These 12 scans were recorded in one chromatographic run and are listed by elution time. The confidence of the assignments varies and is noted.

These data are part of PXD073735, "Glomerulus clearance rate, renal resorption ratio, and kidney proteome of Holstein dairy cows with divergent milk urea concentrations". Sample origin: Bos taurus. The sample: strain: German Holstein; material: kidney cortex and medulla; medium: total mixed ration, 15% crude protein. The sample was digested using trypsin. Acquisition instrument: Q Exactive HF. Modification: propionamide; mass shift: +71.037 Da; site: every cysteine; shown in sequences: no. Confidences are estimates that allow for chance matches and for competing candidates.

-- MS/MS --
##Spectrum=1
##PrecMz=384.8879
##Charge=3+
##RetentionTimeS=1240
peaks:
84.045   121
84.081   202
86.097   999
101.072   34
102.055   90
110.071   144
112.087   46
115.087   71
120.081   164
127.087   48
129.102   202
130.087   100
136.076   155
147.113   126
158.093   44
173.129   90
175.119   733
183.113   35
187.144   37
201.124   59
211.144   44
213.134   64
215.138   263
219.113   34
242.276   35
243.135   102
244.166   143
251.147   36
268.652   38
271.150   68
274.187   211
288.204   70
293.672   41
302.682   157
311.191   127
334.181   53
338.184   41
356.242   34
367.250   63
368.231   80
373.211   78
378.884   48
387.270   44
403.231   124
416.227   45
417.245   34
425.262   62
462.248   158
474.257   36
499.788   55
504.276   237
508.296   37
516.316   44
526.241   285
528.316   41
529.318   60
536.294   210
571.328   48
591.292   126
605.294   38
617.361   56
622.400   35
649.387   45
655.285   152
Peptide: GPRPQLTEVR
Chance of being right: 99%
Monoisotopic mass: 1151.6411 Da; Share of listed intensity explained: 49%; Organism: Bos taurus
What each peak is:
* 84.05 = immonium E-H2O
* 86.10 = immonium L/I
* 101.07 = immonium Q
* 102.06 = immonium E
* 112.09 = immonium R-NH3
* 127.09 = a(2)
* 158.09 = y(1)-NH3
* 175.12 = y(1)
* 187.14 = int. LT-CO
* 215.14 = int. LT
* 268.65 = b(5)++
* 274.19 = y(2)
* 373.21 = y(6)++
* 378.88 = precursor-H2O+++
* 403.23 = y(3)
* 499.79 = y(8)++
* 504.28 = y(4)
* 508.30 = a(5)
* 536.29 = b(5)
* 617.36 = y(5)
* 649.39 = b(6)

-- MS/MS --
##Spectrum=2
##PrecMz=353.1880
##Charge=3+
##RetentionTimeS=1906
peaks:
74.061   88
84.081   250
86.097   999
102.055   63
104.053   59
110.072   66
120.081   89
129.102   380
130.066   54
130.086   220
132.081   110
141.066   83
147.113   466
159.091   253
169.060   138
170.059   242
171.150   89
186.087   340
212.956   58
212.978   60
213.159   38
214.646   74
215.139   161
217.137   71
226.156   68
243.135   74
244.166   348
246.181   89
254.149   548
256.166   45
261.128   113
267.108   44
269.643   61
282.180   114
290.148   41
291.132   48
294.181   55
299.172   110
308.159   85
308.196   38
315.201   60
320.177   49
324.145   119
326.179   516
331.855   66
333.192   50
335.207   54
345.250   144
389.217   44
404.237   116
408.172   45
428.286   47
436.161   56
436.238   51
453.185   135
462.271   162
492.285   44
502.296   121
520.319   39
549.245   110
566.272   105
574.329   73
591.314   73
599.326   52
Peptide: WHELM(+15.99)VVK
Chance of being right: 99%
Monoisotopic mass: 1056.5426 Da; Share of listed intensity explained: 43%; Organism: Bos taurus
What each peak is:
* 74.06 = y(1)++
* 84.08 = immonium K-NH3
* 86.10 = immonium L/I
* 102.06 = immonium E
* 104.05 = immonium M
* 110.07 = immonium H
* 129.10 = y(1)-H2O
* 130.09 = y(1)-NH3
* 147.11 = y(1)
* 159.09 = immonium W
* 246.18 = y(2)
* 324.15 = b(2)
* 331.86 = precursor-CH4SO+++
* 345.25 = y(3)
* 404.24 = y(7)-CH4SO++
* 428.29 = y(4)-CH4SO
* 436.24 = y(7)++
* 453.19 = b(3)
* 492.29 = y(4)
* 566.27 = b(4)

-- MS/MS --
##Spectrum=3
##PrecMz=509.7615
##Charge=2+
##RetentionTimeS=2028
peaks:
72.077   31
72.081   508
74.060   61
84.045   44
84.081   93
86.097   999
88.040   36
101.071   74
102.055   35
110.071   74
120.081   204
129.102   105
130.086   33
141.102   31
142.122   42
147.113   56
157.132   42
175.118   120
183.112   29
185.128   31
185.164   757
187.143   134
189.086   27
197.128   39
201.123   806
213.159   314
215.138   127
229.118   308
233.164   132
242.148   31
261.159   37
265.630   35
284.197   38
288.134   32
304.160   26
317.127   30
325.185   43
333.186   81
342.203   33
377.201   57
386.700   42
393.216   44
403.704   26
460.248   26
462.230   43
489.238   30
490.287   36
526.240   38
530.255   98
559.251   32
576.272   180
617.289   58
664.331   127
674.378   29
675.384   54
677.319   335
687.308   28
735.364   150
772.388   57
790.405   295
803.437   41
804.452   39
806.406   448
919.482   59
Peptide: DILTNEASR
Chance of being right: 99%
Monoisotopic mass: 1017.5091 Da; Share of listed intensity explained: 47%; Organism: Bos taurus
What each peak is:
* 74.06 = immonium T
* 84.05 = immonium E-H2O
* 86.10 = immonium L/I
* 88.04 = a(1)
* 102.06 = immonium E
* 175.12 = y(1)
* 187.14 = int. LT-CO
* 197.13 = int. LT-H2O
* 201.12 = a(2)
* 215.14 = int. LT
* 229.12 = b(2)
* 333.19 = y(3)
* 342.20 = b(3)
* 386.70 = y(7)-H2O++
* 462.23 = y(4)
* 559.25 = y(5)-NH3
* 576.27 = y(5)
* 677.32 = y(6)
* 772.39 = y(7)-H2O
* 790.41 = y(7)
Likely co-fragmented peptide: VLAACLTEK (2+, m/z 509.78): y(1) 147.11, b(2) 213.16, b(3) 284.20, y(3) 377.20, y(4) 490.29, y(5) 664.33, y(6) 735.36, y(7) 806.41

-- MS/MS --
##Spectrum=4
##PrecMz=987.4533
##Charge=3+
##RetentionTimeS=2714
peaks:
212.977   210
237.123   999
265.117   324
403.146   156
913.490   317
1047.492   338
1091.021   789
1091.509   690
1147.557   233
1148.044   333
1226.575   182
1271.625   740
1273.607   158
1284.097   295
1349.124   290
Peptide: TYEDGTISSNAANVEHPSCPPNPAYVR
Chance of being right: 90%
Monoisotopic mass: 2959.3406 Da; Share of listed intensity explained: 72%; Organism: Bos taurus
What each peak is:
* 237.12 = a(2)
* 265.12 = b(2)
* 403.15 = int. EDGT
* 913.49 = y(8)
* 1047.49 = y(19)++
* 1091.02 = y(20)++
* 1147.56 = y(21)++
* 1226.58 = y(23)++
* 1271.63 = y(11)
* 1284.10 = y(24)++

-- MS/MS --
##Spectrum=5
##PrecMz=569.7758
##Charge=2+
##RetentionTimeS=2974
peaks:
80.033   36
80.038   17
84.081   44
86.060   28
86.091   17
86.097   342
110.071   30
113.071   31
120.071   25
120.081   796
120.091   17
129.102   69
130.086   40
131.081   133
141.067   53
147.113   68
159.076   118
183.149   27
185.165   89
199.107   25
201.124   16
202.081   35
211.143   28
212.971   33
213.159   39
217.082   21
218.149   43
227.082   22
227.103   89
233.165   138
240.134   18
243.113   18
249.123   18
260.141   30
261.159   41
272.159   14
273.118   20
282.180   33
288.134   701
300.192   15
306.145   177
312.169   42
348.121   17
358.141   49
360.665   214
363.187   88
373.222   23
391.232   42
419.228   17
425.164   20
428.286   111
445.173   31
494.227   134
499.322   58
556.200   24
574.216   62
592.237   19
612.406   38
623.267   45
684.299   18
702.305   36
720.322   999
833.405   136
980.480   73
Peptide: GTFLPEMSEK
Chance of being right: 99%
Monoisotopic mass: 1137.5376 Da; Share of listed intensity explained: 83%; Organism: Bos taurus
What each peak is:
* 84.08 = immonium K-NH3
* 86.10 = immonium L/I
* 120.08 = immonium F
* 129.10 = y(1)-H2O
* 130.09 = y(1)-NH3
* 131.08 = a(2)
* 141.07 = b(2)-H2O
* 147.11 = y(1)
* 159.08 = b(2)
* 183.15 = int. LP-CO
* 199.11 = int. PE-CO
* 211.14 = int. LP
* 217.08 = int. SE
* 227.10 = int. PE
* 233.17 = int. FL-CO
* 249.12 = int. TF
* 261.16 = int. FL
* 288.13 = b(3)-H2O
* 306.15 = b(3)
* 348.12 = int. EMS
* 358.14 = int. PEM
* 360.67 = y(6)++
* 363.19 = y(3)
* 391.23 = a(4)
* 419.23 = b(4)
* 445.17 = int. PEMS
* 494.23 = y(4)
* 574.22 = int. PEMSE
* 623.27 = y(5)
* 702.31 = y(6)-H2O
* 720.32 = y(6)
* 833.41 = y(7)
* 980.48 = y(8)

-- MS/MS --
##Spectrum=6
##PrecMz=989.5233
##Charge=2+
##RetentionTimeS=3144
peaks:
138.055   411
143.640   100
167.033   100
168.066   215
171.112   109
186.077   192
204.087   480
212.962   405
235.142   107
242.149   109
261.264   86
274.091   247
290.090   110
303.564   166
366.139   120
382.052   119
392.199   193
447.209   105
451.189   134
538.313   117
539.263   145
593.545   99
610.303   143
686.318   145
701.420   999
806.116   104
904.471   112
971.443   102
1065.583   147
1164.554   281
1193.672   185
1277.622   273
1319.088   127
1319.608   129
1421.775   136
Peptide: VAAEWEVQNHIPSGTIVK
Chance of being right: 90%
Monoisotopic mass: 1977.0320 Da; Share of listed intensity explained: 37%; Organism: Bos taurus
What each peak is:
* 171.11 = b(2)
* 242.15 = b(3)
* 539.26 = b(5)-H2O
* 686.32 = b(6)
* 701.42 = y(7)
* 904.47 = y(16)++
* 1164.55 = b(10)
* 1193.67 = y(11)
* 1277.62 = b(11)
* 1421.78 = y(13)

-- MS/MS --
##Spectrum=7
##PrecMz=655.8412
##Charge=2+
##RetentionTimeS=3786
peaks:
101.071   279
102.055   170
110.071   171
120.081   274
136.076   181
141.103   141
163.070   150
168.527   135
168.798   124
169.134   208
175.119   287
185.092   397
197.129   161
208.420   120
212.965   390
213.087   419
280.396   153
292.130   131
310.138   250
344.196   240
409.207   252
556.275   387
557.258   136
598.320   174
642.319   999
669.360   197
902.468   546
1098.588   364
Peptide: DPPVFIPTPGDR
Chance of being right: 99%
Monoisotopic mass: 1309.6667 Da; Share of listed intensity explained: 71%; Organism: Bos taurus
What each peak is:
* 120.08 = immonium F
* 169.13 = int. PV-CO
* 175.12 = y(1)
* 185.09 = a(2)
* 197.13 = int. PV
* 213.09 = b(2)
* 292.13 = b(3)-H2O
* 310.14 = b(3)
* 344.20 = int. PVF
* 409.21 = b(4)
* 556.28 = b(5)
* 598.32 = y(11)++
* 642.32 = y(6)
* 669.36 = b(6)
* 902.47 = y(8)
* 1098.59 = y(10)

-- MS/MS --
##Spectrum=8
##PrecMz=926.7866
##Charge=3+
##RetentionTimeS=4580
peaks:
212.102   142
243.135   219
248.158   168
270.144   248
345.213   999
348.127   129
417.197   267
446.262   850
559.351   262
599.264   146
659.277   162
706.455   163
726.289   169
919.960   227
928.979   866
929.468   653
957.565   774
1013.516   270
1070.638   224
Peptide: SSLEYSSPAPGGCGDQTLGDLLLTPTK
Chance of being right: 90%
Monoisotopic mass: 2777.3429 Da; Share of listed intensity explained: 76%; Organism: Bos taurus
What each peak is:
* 212.10 = int. PGG
* 243.14 = int. LE
* 248.16 = y(2)
* 270.14 = b(3)-H2O
* 345.21 = y(3)
* 417.20 = b(4)
* 446.26 = y(4)
* 559.35 = y(5)
* 919.96 = y(18)-H2O++
* 928.98 = y(18)++
* 957.57 = y(9)
* 1070.64 = y(10)

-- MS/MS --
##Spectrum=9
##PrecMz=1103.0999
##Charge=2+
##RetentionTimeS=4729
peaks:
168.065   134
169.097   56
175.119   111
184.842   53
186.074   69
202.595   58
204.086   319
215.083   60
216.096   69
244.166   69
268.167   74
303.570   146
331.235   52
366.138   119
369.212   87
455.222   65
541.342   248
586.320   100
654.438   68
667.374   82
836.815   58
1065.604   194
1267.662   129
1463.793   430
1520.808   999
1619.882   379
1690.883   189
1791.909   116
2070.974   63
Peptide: LTAQTAVGPVSDFYTLPVGIR
Chance of being right: 90%
Monoisotopic mass: 2204.1841 Da; Share of listed intensity explained: 65%; Organism: Bos taurus
What each peak is:
* 175.12 = y(1)
* 268.17 = b(3)-H2O
* 541.34 = y(5)
* 586.32 = b(6)
* 654.44 = y(6)
* 667.37 = b(7)-H2O
* 1065.60 = y(9)
* 1267.66 = y(11)
* 1463.79 = y(13)
* 1520.81 = y(14)
* 1619.88 = y(15)
* 1690.88 = y(16)

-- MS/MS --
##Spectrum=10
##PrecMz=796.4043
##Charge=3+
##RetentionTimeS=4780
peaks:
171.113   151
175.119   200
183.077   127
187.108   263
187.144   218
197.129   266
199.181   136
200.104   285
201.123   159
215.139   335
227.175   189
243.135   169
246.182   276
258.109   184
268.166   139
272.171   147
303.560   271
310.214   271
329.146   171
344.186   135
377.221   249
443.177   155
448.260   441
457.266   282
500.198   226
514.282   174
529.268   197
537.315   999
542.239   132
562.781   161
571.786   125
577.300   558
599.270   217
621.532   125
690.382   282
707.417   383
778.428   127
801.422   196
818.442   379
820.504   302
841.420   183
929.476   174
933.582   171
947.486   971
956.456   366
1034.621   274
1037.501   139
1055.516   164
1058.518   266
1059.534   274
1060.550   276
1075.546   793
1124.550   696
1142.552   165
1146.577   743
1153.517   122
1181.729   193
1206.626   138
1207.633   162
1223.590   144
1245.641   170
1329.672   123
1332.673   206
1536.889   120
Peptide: ITLEGPTEDVSVAQEQIEAMVK
Chance of being right: 99%
Monoisotopic mass: 2386.1938 Da; Share of listed intensity explained: 63%; Organism: Bos taurus
What each peak is:
* 171.11 = int. VA
* 187.11 = int. VS
* 187.14 = a(2)
* 197.13 = b(2)-H2O
* 200.10 = int. AQ
* 215.14 = b(2)
* 243.14 = int. LE
* 246.18 = y(2)
* 258.11 = int. QE
* 310.21 = b(3)-H2O
* 329.15 = int. AQE
* 377.22 = y(3)
* 443.18 = int. PTED
* 448.26 = y(4)
* 457.27 = b(4)
* 514.28 = b(5)
* 529.27 = y(9)-H2O++
* 577.30 = y(5)
* 690.38 = y(6)
* 801.42 = y(7)-NH3
* 818.44 = y(7)
* 841.42 = b(8)
* 929.48 = y(8)-H2O
* 947.49 = y(8)
* 956.46 = b(9)
* 1037.50 = b(10)-H2O
* 1055.52 = b(10)
* 1058.52 = y(9)-NH3
* 1075.55 = y(9)
* 1124.55 = b(11)-H2O
* 1142.55 = b(11)
* 1146.58 = y(10)
* 1245.64 = y(11)
* 1332.67 = y(12)
Likely co-fragmented peptide: LLGQFTLIGIPPAPR (2+, m/z 796.98): y(1) 175.12, b(2) 227.18, y(2) 272.17, y(5) 537.32, y(7) 707.42, y(8) 820.50, y(9) 933.58

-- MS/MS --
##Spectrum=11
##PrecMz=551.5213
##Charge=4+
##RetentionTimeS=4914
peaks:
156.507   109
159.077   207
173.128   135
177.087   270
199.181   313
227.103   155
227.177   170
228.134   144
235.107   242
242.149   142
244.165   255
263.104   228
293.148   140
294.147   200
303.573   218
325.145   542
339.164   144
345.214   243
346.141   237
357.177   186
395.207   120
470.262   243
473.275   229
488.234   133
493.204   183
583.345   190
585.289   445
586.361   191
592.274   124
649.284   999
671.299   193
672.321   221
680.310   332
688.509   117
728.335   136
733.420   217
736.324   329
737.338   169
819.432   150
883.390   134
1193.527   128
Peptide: ILENIQVFDFTFSPEEM(+15.99)K
Chance of being right: 90%
Monoisotopic mass: 2202.0555 Da; Share of listed intensity explained: 47%; Organism: Bos taurus
What each peak is:
* 199.18 = a(2)
* 227.18 = b(2)
* 293.15 = y(5)-CH4SO++
* 294.15 = y(2)
* 325.15 = y(5)++
* 339.16 = int. LEN-H2O
* 357.18 = int. LEN
* 470.26 = b(4)
* 488.23 = y(4)-CH4SO
* 583.35 = b(5)
* 585.29 = y(5)-CH4SO
* 649.28 = y(5)
* 672.32 = y(6)-CH4SO
* 736.32 = y(6)
* 883.39 = y(7)

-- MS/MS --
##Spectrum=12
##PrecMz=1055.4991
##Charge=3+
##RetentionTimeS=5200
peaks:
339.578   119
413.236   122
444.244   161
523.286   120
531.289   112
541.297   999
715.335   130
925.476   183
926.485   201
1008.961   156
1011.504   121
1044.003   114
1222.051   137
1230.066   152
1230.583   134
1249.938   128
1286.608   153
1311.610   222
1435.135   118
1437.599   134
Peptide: ALIDMYSEGVADLGEMIM(+15.99)HFPLCPPAEK
Chance of being right: 30%
Alternatives: ALIDMYSEGVADLGEM(+15.99)IMHFPLCPPAEK (20%); ALIDM(+15.99)YSEGVADLGEMIMHFPLCPPAEK (10%); anything else (40%)
Positional isomers that this scan does not fully resolve.
What each peak is, taking the likeliest candidate:
* 413.24 = b(4)
* 444.24 = y(4)
* 523.29 = y(5)-H2O
* 541.30 = y(5)
* 715.34 = y(6)
* 925.48 = y(8)
* 926.49 = y(8) M+1